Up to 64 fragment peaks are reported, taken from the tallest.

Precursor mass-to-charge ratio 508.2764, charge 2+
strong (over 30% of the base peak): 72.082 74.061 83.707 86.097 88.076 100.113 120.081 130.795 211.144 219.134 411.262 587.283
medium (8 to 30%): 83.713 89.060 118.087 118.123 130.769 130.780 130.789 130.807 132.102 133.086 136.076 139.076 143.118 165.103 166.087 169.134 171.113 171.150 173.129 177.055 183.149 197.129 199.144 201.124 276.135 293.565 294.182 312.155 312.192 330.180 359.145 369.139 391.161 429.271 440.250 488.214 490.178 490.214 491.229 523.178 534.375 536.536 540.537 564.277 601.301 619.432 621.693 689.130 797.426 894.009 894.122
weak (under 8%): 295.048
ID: FQDPVPLTV (firm)
PTMs: none; Calculated mass: 1014.5386 Da; Explained intensity: 54%; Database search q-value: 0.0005; Source protein: Transcription intermediary factor 1-alpha (TRIM24, O15164)
Marked peaks:
y1	118.09
y2	219.13
y4	429.27
b2	276.14
b3	391.16
b4	488.21
b5	587.28
b7	797.43
y2-H2O	201.12
y4-H2O	411.26
internal PV-CO	169.13
internal PL-CO	183.15
internal PV	197.13
internal PL	211.14
internal PVP	294.18
internal DPV	312.16
internal PLT	312.19
immonium V	72.08
immonium T	74.06
immonium L/I	86.10
immonium F	120.08

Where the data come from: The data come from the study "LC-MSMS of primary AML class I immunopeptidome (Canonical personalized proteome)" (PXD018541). The sample originates from Homo sapiens. Recorded for this sample: material: leukemic blasts; clinical group: acute myeloid leukemia; extract: MHC class I peptides. The peptides went into the measurement without being digested by a protease. Spectra from Q Exactive HF.